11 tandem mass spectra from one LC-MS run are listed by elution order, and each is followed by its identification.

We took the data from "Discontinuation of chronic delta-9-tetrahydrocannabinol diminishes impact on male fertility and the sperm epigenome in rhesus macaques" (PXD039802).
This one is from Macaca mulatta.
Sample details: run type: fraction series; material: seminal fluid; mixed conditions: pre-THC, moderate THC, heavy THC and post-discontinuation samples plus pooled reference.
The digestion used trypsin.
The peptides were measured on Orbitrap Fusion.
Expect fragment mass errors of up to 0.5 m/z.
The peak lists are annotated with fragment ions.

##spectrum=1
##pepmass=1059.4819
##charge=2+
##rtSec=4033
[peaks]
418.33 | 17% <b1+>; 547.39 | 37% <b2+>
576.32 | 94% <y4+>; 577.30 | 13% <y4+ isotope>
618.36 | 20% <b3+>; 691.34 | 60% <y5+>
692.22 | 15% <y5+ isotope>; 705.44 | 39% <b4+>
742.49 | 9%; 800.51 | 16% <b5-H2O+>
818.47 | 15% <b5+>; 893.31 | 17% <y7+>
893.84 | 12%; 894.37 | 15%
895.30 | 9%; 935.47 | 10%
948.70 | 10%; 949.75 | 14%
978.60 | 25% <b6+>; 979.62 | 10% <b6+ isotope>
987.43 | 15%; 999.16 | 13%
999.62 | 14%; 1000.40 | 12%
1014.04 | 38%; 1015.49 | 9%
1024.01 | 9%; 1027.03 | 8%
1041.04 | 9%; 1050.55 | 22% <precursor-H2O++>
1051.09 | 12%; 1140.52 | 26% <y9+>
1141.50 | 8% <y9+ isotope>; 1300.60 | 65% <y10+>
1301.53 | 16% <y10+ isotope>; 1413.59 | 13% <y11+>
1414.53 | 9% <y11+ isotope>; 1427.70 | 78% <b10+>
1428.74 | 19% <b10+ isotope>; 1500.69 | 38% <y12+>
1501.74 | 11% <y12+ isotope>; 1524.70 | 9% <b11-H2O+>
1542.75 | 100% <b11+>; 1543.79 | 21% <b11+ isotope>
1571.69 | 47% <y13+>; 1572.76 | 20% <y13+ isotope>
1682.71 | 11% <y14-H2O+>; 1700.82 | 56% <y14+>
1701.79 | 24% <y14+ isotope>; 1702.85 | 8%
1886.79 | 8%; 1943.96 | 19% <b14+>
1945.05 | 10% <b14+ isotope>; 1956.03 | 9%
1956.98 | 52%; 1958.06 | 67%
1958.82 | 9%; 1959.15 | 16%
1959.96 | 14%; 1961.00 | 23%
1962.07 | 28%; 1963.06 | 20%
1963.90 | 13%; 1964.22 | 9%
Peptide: [TMTpro]-LEASLC[Carbamidomethyl]SC[Carbamidomethyl]SDDC[Carbamidomethyl]LQR
Reliability: almost certain, 99%
Alternatives: none in contention
Observed mass: 2116.949 Da | Residues the ladder does not order: S7-C8, S9-D10, C12-Q14

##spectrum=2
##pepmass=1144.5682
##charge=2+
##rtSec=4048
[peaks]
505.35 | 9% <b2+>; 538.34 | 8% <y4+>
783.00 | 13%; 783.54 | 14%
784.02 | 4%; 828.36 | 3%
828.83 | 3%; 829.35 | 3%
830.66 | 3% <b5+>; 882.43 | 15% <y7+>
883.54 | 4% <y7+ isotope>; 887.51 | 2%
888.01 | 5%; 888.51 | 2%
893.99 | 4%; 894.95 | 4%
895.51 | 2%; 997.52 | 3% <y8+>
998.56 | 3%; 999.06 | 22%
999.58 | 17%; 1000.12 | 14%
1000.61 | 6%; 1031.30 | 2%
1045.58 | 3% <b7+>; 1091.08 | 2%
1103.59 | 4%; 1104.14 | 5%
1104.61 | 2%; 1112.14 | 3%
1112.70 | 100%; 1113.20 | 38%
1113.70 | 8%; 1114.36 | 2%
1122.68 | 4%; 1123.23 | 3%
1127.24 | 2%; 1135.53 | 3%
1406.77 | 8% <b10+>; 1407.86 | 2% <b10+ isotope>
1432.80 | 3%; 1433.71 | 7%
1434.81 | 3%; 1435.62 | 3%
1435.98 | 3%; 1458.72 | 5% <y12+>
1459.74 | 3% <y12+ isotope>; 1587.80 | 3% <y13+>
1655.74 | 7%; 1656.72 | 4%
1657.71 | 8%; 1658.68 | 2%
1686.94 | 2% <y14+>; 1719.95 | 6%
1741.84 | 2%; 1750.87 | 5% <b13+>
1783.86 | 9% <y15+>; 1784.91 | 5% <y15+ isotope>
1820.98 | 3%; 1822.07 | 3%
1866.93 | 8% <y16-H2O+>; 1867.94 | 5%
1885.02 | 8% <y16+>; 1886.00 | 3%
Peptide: [TMTpro]-VTPVENTM[Oxidation]VDQTDYSIR
Reliability: almost certain, 99%
Alternatives: none in contention
Observed mass: 2287.122 Da | Residues the ladder does not order: N6-T7, M8-V9, Q11-D13, Y14-R17

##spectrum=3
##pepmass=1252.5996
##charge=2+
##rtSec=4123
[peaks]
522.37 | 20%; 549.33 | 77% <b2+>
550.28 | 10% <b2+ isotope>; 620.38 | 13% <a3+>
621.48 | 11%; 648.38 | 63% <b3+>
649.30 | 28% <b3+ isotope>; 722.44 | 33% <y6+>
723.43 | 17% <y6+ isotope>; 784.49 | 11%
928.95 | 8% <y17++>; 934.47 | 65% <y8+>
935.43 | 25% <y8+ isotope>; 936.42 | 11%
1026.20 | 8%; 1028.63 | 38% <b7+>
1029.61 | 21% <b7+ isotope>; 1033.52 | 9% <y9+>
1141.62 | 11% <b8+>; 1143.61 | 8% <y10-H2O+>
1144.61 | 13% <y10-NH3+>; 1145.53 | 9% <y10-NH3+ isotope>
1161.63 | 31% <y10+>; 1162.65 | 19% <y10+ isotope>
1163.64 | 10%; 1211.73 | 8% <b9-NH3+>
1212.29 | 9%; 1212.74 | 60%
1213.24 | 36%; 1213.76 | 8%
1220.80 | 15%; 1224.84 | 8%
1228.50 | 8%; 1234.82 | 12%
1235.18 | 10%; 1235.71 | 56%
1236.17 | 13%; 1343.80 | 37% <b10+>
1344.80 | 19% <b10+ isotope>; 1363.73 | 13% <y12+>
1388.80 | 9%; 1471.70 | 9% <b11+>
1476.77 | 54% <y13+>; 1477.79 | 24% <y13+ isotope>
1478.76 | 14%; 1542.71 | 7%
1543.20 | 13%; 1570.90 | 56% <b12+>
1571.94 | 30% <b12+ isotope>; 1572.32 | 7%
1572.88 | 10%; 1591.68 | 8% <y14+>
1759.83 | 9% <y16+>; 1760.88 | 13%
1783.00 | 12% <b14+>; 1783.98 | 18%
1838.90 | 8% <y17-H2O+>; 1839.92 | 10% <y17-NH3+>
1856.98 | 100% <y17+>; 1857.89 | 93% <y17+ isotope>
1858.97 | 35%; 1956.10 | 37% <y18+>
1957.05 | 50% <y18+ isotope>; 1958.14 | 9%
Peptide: [TMTpro]-EDVPPADLSDQVPDTESETR
Reliability: almost certain, 99%
Alternatives: none in contention
Observed mass: 2503.185 Da | Residues the ladder does not order: E1-D2, P5-A6, S9-D10, P13-D14, T15-R20

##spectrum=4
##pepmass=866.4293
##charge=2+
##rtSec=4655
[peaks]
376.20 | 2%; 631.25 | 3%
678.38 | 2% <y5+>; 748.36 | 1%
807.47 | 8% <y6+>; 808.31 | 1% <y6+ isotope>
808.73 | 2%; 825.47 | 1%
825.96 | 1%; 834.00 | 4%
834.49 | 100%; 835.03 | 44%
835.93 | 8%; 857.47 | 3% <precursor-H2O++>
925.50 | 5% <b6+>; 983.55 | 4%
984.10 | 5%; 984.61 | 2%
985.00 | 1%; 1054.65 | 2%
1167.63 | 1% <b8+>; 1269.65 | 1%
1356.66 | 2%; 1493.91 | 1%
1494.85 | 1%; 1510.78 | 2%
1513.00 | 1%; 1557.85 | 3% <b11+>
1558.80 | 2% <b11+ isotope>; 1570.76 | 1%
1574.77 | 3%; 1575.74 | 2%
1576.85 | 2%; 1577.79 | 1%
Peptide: [TMTpro]-ASSIM[Oxidation]DELFQDR
Reliability: highly likely, 90%
Alternatives: none in contention
Observed mass: 1730.844 Da | Residues the ladder does not order: A1-D6, F9-D11

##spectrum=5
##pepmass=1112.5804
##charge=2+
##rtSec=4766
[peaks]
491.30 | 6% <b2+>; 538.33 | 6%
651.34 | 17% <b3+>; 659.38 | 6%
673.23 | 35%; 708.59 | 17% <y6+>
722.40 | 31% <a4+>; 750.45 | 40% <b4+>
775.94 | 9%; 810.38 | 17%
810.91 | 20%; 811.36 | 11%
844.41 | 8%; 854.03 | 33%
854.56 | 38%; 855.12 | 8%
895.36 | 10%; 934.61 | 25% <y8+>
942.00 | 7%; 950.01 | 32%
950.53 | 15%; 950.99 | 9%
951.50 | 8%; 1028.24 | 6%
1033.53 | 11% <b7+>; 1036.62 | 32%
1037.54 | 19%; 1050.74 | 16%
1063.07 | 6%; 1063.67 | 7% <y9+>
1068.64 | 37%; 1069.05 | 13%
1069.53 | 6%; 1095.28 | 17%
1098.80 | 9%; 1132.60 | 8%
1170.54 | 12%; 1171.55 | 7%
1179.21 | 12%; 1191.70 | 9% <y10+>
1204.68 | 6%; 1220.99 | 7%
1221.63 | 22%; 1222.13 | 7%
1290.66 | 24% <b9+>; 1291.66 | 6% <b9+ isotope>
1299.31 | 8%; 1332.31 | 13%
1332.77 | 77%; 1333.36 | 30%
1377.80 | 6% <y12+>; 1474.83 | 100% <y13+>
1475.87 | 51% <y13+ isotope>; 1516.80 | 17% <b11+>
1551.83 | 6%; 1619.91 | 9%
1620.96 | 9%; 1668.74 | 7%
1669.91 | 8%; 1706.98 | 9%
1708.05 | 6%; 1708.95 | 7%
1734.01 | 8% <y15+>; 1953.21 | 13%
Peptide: [TMTpro]-GEC[Carbamidomethyl]VPGEQEPEPILIPR
Reliability: almost certain, 99%
Alternatives: none in contention
Observed mass: 2223.146 Da | Residues the ladder does not order: G1-E2, G6-E7, P10-E11, P12-R17

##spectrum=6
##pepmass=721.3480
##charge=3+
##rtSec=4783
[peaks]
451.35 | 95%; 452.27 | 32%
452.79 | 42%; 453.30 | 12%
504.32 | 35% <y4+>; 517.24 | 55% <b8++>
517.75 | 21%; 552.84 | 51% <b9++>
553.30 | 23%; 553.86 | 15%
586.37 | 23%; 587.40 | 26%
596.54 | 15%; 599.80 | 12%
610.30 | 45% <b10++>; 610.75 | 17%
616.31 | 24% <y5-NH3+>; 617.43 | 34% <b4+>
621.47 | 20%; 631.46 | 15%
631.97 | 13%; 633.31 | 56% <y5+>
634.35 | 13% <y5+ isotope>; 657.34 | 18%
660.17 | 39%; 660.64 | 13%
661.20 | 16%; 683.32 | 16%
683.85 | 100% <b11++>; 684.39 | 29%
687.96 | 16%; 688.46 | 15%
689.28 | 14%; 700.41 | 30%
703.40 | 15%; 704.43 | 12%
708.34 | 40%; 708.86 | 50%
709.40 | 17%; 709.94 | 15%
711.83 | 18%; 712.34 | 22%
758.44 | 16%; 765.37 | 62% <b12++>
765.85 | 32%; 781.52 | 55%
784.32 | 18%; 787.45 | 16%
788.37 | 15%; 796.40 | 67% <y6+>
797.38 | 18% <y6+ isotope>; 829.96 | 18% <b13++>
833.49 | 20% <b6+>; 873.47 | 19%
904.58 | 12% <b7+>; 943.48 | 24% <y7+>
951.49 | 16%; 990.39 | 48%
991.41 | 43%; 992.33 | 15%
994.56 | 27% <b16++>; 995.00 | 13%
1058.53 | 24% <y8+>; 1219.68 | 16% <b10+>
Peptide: [TMTpro]-AAAVSEAEADFYEQNSR
Reliability: highly likely, 90%
Alternatives: none in contention
Observed mass: 2161.022 Da | Residues the ladder does not order: A1-V4, S5-E6, Q14-S16

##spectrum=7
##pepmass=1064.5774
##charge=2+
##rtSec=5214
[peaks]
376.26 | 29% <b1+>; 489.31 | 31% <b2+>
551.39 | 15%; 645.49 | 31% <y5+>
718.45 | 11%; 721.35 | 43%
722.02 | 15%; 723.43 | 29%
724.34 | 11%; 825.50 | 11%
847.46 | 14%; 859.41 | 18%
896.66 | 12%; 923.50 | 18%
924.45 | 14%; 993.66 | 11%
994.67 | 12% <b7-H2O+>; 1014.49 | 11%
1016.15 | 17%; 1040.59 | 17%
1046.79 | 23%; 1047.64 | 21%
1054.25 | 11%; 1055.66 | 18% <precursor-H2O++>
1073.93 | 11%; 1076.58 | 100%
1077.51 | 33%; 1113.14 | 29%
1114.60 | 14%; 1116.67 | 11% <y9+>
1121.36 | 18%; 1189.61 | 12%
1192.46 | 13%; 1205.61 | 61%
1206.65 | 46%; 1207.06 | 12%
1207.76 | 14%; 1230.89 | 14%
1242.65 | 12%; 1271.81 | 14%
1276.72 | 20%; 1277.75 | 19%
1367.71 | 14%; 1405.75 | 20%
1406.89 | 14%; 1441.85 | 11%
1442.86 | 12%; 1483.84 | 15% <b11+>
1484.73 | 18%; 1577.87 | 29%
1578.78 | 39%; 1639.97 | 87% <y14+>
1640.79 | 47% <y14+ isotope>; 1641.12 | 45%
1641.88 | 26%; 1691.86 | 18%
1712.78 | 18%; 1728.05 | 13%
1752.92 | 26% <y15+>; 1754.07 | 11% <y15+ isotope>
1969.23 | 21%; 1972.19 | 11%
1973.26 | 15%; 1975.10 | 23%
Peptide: [TMTpro]-ALPAVQQENLDEDLIR
Reliability: highly likely, 90%
Alternatives: none in contention
Observed mass: 2127.140 Da | Residues the ladder does not order: P3-Q7, E8-D11, E12-R16

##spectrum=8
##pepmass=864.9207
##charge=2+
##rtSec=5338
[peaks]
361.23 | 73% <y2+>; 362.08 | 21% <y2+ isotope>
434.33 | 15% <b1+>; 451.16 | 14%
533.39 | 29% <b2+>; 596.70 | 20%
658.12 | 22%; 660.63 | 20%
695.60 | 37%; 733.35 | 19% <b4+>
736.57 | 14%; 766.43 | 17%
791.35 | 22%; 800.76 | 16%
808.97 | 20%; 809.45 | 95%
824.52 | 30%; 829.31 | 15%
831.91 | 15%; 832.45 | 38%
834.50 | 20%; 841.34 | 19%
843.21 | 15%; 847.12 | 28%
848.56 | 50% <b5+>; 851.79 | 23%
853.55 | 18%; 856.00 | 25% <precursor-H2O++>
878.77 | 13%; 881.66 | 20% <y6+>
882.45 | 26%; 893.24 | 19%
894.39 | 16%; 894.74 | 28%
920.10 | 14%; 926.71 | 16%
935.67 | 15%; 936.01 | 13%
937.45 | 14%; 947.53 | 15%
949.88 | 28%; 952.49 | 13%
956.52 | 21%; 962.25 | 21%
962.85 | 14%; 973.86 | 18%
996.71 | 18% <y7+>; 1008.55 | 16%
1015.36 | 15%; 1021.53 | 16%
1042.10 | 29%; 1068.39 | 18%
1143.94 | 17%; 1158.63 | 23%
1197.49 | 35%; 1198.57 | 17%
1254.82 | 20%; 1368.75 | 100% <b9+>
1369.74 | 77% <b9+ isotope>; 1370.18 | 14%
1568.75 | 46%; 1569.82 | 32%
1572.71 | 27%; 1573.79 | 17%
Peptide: [TMTpro]-EVAEDIYEDWR
Reliability: highly likely, 95%
Alternatives: none in contention
Observed mass: 1727.827 Da | Residues the ladder does not order: A3-E4, I6-D9, W10-R11

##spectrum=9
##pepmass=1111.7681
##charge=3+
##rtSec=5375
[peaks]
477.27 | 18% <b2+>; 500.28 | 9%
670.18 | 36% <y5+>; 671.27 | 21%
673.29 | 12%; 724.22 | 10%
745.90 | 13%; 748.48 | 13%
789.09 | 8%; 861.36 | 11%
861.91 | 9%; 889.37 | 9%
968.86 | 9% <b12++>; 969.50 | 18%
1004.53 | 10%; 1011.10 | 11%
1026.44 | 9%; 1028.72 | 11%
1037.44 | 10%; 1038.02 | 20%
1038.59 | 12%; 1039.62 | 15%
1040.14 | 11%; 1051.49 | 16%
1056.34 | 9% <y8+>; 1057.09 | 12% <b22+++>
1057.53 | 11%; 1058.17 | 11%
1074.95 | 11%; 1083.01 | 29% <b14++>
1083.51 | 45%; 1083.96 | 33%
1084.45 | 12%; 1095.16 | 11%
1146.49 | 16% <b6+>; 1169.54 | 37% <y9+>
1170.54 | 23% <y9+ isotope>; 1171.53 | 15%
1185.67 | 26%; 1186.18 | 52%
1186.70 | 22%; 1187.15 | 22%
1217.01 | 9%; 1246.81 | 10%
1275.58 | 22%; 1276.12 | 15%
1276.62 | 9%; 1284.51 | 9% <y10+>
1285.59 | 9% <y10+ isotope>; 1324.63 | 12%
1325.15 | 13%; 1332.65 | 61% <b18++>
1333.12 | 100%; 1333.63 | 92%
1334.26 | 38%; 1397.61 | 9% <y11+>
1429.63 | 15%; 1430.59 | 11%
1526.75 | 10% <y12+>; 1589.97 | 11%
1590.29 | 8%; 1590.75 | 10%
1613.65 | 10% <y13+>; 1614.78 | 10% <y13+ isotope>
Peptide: [TMTpro]-GDWC[Carbamidomethyl]YC[Carbamidomethyl]HYC[Carbamidomethyl]NSELDIRDDPC[Carbamidomethyl]C[Carbamidomethyl]SF
Reliability: highly likely, 90%
Alternatives: none in contention
Observed mass: 3332.282 Da | Residues the ladder does not order: G1-D2, W3-C6, H7-N10, R16-D18, P19-S22

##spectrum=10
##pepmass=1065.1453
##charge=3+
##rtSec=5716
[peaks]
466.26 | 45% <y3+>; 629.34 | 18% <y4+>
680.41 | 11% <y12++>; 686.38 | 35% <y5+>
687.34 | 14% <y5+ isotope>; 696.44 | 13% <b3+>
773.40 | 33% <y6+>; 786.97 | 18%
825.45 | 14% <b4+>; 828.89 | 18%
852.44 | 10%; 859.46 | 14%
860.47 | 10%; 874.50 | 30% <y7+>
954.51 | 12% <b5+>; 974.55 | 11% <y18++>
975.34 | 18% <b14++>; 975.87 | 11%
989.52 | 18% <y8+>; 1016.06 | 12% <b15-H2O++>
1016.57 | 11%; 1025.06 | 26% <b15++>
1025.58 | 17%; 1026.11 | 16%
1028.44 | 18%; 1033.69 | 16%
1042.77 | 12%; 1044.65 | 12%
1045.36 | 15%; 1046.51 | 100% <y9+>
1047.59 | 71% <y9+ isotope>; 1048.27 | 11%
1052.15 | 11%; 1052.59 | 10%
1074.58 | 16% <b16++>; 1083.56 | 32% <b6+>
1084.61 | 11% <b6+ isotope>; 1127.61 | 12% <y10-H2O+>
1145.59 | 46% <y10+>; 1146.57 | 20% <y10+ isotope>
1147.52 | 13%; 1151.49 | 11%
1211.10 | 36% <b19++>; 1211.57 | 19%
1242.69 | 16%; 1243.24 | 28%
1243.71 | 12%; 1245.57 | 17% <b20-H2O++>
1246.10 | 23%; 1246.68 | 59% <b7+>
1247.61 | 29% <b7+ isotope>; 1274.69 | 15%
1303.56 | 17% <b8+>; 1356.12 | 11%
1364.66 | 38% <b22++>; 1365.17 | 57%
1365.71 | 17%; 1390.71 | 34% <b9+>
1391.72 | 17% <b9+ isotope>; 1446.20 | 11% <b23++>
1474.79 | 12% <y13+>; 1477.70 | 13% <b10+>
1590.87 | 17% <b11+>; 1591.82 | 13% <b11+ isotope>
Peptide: [TMTpro]-EVYEEEYGSSLEDDVVGDTSGYYQR
Reliability: almost certain, 99%
Alternatives: none in contention
Observed mass: 3192.414 Da | Residues the ladder does not order: E1-Y3, Q24-R25

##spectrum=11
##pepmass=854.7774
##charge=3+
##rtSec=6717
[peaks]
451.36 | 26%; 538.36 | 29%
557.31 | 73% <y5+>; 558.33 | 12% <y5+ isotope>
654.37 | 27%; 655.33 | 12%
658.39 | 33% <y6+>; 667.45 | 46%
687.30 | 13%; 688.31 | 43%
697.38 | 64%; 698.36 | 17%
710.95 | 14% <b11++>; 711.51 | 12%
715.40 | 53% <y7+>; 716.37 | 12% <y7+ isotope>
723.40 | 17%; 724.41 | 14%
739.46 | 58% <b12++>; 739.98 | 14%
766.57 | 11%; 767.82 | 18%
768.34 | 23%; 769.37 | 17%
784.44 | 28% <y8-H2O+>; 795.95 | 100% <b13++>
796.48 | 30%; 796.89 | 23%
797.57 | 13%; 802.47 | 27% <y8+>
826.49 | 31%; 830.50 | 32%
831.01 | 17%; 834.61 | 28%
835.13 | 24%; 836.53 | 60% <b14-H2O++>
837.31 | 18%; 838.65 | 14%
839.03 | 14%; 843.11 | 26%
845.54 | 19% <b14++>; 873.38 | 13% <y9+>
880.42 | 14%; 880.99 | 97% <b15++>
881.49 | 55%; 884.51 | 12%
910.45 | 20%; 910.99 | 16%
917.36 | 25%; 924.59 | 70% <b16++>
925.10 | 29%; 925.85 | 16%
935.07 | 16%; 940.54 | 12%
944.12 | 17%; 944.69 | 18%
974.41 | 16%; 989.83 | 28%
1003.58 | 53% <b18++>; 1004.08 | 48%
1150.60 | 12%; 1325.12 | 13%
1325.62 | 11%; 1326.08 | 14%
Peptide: [TMTpro]-GSLDDTEADVLGLVASGTPDVAR
Reliability: highly likely, 90%
Alternatives: none in contention
Observed mass: 2561.310 Da | Residues the ladder does not order: G1-L11, P19-R23